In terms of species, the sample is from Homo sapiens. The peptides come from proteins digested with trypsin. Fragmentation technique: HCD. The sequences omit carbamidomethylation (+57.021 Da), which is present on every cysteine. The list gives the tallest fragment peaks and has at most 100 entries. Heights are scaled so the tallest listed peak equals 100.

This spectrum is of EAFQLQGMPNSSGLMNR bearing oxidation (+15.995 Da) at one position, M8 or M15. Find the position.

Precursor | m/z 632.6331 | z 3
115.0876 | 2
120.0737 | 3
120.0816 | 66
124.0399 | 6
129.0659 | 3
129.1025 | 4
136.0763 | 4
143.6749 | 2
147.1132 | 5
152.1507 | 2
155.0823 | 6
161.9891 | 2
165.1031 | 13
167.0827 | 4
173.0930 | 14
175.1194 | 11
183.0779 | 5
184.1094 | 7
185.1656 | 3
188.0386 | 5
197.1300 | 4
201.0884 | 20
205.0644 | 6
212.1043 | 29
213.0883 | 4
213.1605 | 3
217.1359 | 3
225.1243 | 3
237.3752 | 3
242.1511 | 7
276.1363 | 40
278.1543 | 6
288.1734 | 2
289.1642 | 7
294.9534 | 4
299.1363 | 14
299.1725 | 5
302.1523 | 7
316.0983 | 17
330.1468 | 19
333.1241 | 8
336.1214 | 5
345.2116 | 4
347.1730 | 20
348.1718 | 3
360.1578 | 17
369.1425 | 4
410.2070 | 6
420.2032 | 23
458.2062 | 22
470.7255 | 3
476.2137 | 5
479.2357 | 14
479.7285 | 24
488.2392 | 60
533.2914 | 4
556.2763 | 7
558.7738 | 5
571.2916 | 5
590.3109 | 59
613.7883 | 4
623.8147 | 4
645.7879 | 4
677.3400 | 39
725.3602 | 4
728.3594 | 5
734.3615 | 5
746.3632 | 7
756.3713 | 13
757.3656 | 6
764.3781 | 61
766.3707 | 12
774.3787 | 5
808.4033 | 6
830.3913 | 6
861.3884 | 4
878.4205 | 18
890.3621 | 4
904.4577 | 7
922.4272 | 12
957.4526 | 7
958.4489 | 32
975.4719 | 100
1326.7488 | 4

Agreement with y_9(2+) at 488.2392, y_7 at 764.3781 and y_9 at 975.4719 is found for M8 but not for M15. Modified at M8: EAFQLQGM[Oxidation]PNSSGLMNR.

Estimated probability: 99%
Marked peaks:
  120.0816 F immonium
  173.0930 a_2
  175.1194 y_1
  183.0779 b_2-H2O
  184.1094 internal PN-CO
  201.0884 b_2
  205.0644 internal GM[Oxidation]
  212.1043 internal PN
  242.1511 internal QL
  276.1363 internal FQ
  289.1642 y_2
  299.1363 internal PNS
  299.1725 internal LQG
  302.1523 internal GLM
  330.1468 b_3-H2O
  333.1241 internal QGM[Oxidation]
  347.1730 internal AFQ
  420.2032 y_3
  458.2062 b_4-H2O
  476.2137 b_4
  479.2357 y_9-H2O(2+)
  479.7285 y_9-NH3(2+)
  488.2392 y_9(2+)
  533.2914 y_4
  556.2763 internal PNSSGL
  571.2916 b_5-H2O
  590.3109 y_5
  645.7879 y_12-NH3(2+)
  677.3400 y_6
  746.3632 y_7-H2O
  756.3713 b_7-H2O
  757.3656 b_7-NH3
  764.3781 y_7
  774.3787 b_7
  861.3884 y_8-NH3
  878.4205 y_8
  957.4526 y_9-H2O
  958.4489 y_9-NH3
  975.4719 y_9